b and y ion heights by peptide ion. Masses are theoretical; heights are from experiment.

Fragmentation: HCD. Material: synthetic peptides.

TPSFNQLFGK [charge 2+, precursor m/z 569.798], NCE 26
147.113 | 7 y1
199.108 | 26 b2
204.134 | 19 y2
286.140 | 5 b3
351.203 | 16 y3
427.232 | 2 y7^2
433.208 | 2 b4
464.287 | 5 y4
470.748 | 7 y8^2
519.274 | 100 y9^2
547.251 | 1 b5
592.345 | 4 y5
675.310 | 3 b6
706.388 | 18 y6
788.394 | 5 b7
853.457 | 11 y7
935.462 | 3 b8
940.489 | 33 y8
1037.542 | 4 y9

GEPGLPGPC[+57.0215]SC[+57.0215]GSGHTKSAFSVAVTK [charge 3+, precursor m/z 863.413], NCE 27
147.113 | 3 y1
187.071 | 2 b2
248.160 | 4 y2
284.124 | 3 b3
341.146 | 7 b4
347.229 | 2 y3
418.266 | 3 y4
454.230 | 19 b5
604.366 | 1 y6
751.435 | 2 y7
862.425 | 2 y17^2
909.504 | 4 y9
990.967 | 7 y19^2
1019.478 | 6 y20^2
1037.599 | 2 y10
1068.004 | 100 y21^2
1138.647 | 3 y11
1153.057 | 3 y23^2
1201.583 | 3 y24^2

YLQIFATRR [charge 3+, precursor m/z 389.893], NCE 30
175.119 | 27 y1
252.156 | 3 y4^2
277.155 | 5 b2
325.690 | 14 y5^2
331.220 | 1 y2
382.232 | 32 y6^2
405.213 | 1 b3
432.268 | 3 y3
446.262 | 100 y7^2
502.804 | 82 y8^2
503.305 | 49 y4
650.373 | 14 y5
736.403 | 1 b6
763.457 | 4 y6

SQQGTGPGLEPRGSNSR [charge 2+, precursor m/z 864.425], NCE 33
175.119 | 22 y1
344.156 | 23 b3
520.247 | 38 y5
585.305 | 34 y11^2
613.815 | 34 y12^2
664.339 | 18 y13^2
692.850 | 16 y14^2
756.879 | 22 y15^2
773.401 | 100 y7
955.448 | 13 b10
1208.602 | 14 b12

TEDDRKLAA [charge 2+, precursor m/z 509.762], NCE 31
161.092 | 42 y2
231.098 | 36 b2
337.203 | 10 y6^2
346.124 | 6 b3
373.177 | 7 b6^2
394.717 | 14 y7^2
429.719 | 34 b7^2
459.238 | 24 y8^2
465.238 | 45 b8^2
558.372 | 15 y5
673.399 | 21 y6
745.348 | 33 b6
788.426 | 100 y7
858.432 | 16 b7
917.469 | 25 y8